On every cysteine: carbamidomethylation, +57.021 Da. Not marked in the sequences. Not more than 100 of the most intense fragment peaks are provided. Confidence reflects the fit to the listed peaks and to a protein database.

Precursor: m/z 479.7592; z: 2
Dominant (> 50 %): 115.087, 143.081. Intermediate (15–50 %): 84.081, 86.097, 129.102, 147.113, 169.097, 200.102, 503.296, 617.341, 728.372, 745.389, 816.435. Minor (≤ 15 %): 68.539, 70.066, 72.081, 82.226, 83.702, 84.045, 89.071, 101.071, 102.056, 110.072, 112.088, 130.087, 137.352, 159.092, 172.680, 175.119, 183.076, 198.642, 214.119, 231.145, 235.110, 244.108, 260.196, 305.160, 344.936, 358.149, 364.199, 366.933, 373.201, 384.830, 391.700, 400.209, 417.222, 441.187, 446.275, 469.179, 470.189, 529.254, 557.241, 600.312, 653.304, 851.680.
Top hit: AAAQNGWIK (near certain)
Modified residues: none | Elemental formula: C43H67N13O12 | Precursor mass error: +0.7 ppm | Matched intensity: 71% | Bond coverage: 7 of 8 | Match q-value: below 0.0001 | Protein match: Delta-aminolevulinic acid dehydratase (BATR1942_11835, A0ABN3ZBG2) | Species: Bacillus atrophaeus | Measured neutral mass: 957.504 Da
Interpreted peaks: 84.045 = Imm-Q-NH3; 84.081 = Imm-K-NH3; 86.097 = Imm-L/I; 101.071 = Imm-Q; 115.087 = a2; 129.102 = y1-H2O; 130.087 = y1-NH3; 143.081 = b2; 147.113 = y1; 159.092 = Imm-W; 200.102 = internal AQ; 214.119 = b3; 244.108 = internal GW; 260.196 = y2; 358.149 = internal NGW; 373.201 = y6²⁺; 400.209 = y7-NH3²⁺; 446.275 = y3; 503.296 = y4; 600.312 = y5-NH3; 617.341 = y5; 728.372 = y6-NH3; 816.435 = y7

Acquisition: Source organism: Bacillus atrophaeus ATCC 9372. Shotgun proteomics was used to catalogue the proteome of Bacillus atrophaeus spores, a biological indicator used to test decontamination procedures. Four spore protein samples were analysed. Conditions of this sample: strain: ATCC 9372; material: spores; extract: SDS-PAGE single band, trypsin digest. The proteins underwent trypsin digestion. Acquired on Q Exactive HF.